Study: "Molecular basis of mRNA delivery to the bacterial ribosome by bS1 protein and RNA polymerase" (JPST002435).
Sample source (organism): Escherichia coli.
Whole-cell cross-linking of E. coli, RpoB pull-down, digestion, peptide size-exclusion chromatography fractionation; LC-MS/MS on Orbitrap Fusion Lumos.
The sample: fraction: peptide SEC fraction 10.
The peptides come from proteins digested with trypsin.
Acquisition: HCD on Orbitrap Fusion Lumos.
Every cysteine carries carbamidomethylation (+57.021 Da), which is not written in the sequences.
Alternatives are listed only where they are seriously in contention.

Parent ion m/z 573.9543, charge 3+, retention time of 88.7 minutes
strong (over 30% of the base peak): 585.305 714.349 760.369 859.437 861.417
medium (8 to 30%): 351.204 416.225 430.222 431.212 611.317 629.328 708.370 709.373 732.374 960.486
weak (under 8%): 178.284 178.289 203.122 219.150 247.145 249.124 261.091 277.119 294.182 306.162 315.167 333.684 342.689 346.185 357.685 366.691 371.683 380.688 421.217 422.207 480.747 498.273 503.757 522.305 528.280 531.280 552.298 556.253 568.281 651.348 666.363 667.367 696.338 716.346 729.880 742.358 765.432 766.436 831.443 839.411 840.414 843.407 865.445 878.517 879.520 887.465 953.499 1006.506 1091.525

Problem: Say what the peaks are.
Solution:
219.15 → internal VF-CO
247.15 → internal VF
249.12 → internal FE-CO
277.12 → internal FE
294.18 → y2
306.16 → b5-H2O^2+
315.17 → b5^2+
351.20 → y3
371.68 → b6-H2O^2+
380.69 → b6^2+
421.22 → b7-H2O^2+
422.21 → y7-H2O^2+
430.22 → b7^2+
431.21 → y7^2+
480.75 → y8^2+
498.27 → y4
503.76 → b8^2+
528.28 → b4
568.28 → b9^2+
585.31 → y5
611.32 → b5-H2O
629.33 → b5
696.34 → y6-H2O
714.35 → y6
732.37 → a6
742.36 → b6-H2O
760.37 → b6
831.44 → a7
843.41 → y7-H2O
859.44 → b7
861.42 → y7
960.49 → y8
1006.51 → b8
1091.53 → y9

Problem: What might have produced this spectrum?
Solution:
* ERELTMVFESFGFK (confident, 99%)
Likely interfering peptide: GKYVAFVLMGESFLR (3+), giving y4 522.31, y5 651.35, b6 666.36, y6 708.37, b7 765.43, y7 839.41, b8 878.52